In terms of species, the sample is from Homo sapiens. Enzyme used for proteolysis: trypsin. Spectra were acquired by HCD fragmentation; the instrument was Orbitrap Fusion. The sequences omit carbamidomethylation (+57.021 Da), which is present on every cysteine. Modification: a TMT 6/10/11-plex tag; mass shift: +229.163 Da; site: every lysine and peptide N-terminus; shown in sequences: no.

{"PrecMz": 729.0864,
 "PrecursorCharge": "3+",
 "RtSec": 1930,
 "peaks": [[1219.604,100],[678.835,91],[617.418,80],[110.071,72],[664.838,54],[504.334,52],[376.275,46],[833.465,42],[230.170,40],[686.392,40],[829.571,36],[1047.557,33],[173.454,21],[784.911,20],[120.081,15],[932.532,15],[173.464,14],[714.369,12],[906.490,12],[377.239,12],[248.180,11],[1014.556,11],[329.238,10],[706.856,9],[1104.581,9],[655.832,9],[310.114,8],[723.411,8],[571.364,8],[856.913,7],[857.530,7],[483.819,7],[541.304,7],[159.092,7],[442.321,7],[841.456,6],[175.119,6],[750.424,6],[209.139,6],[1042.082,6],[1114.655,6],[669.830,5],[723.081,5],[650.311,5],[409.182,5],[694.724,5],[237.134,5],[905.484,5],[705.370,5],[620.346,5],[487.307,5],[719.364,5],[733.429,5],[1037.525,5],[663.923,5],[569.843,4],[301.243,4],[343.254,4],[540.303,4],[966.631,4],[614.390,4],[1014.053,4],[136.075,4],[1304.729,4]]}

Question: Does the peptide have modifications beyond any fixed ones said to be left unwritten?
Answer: No reportable modification.

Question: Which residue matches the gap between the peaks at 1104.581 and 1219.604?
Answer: Subtraction gives 115.023, which matches the residue mass of aspartate (D) (115.027).

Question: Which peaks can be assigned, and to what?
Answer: y_1 (376.275); y_2 (504.334); y_3 (617.418); y_5 (829.571); y_6 (966.631); y_6(2+) (483.819); y_8(2+) (569.843); y_11(2+) (750.424); b_1 (329.238); b_2 (442.321); b_3 (571.364); b_4 (686.392); b_5 (833.465); b_6 (932.532); b_7 (1047.557); b_8 (1104.581); b_9 (1219.604); b_10(2+) (678.835); b_12(2+) (784.911); b_13(2+) (841.456); b_14(2+) (905.484); y_2-NH3 (487.307); b_10-H2O(2+) (669.830); b_11-H2O(2+) (719.364); a_1 (301.243); parent-H2O(3+) (723.081); parent-NH3(3+) (723.411); internal-HV-CO (209.139); internal-HV (237.134); internal-GDH (310.114); internal-GDHV (409.182); Imm-H (110.071); Imm-F (120.081); tag ion (230.170)

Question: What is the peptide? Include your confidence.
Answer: VLEDFVDGDHVILQK
How sure: probable

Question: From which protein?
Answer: Inositol-trisphosphate 3-kinase C (ITPKC, Q96DU7), residues 580 to 594.

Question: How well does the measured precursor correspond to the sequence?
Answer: Calculation gives m/z 729.0805, hence an error of +8.1 ppm.